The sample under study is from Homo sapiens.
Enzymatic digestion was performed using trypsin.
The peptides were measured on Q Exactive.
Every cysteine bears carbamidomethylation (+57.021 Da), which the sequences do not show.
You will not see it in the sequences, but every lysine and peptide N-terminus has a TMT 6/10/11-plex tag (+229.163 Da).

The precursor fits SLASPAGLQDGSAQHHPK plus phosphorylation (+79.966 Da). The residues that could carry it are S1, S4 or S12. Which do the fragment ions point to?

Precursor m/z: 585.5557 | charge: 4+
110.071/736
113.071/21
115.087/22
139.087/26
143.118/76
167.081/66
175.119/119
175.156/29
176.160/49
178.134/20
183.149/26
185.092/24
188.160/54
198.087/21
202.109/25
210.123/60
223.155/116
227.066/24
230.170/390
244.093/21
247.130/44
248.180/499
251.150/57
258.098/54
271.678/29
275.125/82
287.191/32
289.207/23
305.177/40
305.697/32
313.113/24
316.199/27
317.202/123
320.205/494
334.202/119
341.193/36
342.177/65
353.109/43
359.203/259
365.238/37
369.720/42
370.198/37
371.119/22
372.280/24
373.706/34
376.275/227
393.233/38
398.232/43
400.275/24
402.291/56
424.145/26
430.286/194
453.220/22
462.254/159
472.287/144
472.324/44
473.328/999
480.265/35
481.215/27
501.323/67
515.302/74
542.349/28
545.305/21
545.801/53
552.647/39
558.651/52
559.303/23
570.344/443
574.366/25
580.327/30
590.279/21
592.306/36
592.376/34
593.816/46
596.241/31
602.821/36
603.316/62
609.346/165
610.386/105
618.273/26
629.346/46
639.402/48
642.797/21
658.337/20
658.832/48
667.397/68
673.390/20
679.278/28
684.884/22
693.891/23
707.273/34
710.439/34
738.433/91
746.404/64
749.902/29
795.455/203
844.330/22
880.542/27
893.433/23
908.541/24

So it is S4: SLAS(ph)PAGLQDGSAQHHPK. Localization to S4 is in line with b1 at 317.202, b2 at 430.286 and b3 at 501.323; localization to S1 is not. The modification must be on S4, not on S12, to fit y8 2+ at 545.801, y9 2+ at 603.316 and b7 at 893.433.

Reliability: very high, 99%
Peak labels:
imm. H	110.07
tag ion	230.17
internal QD	244.09
internal HH-CO	247.13
internal HH	275.13
a1	289.21
y3 2+	305.70
b1	317.20
y1	376.28
a2	402.29
b2	430.29
y2	473.33
b3	501.32
y8 2+	545.80
b4-H3PO4	570.34
y3-H2O	592.38
y9 2+	603.32
y3	610.39
y10-H2O 2+	658.34
y10-NH3 2+	658.83
b5-H3PO4	667.40
b6-H3PO4	738.43
b7-H3PO4	795.46
b7	893.43
b8-H3PO4	908.54